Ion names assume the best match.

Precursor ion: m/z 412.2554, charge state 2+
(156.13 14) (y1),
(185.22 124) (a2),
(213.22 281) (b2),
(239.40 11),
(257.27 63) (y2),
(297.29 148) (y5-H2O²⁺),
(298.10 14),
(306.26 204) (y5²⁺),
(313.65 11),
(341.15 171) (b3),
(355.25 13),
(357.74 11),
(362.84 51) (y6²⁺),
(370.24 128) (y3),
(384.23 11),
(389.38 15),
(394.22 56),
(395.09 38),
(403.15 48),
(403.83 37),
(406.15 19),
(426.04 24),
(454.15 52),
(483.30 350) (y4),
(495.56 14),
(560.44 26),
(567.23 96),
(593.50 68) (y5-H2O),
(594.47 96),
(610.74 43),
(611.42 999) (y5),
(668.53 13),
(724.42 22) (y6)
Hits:
  VLQILTH, high
Modified residues: none
Molecular formula: C38H66N10O10
Monoisotopic mass: 822.4963 Da
Bonds covered: 6 of 6
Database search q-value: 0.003
Observed mass: 822.496 Da
Cleavage: one end was not made by the enzyme
Order not shown by the fragments: none

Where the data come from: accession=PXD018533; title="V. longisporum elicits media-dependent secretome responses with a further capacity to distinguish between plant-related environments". The sample material stems from Verticillium longisporum. Sample conditions: strain: Vl43; material: culture supernatant (exoproteome); medium: simulated xylem medium; time: 4 days in test medium after 4 days pre-culture. Proteins were cut into peptides with trypsin. Instrument: LTQ Orbitrap Velos (fragmentation by CID). Fragment m/z values are accurate only to about 0.5.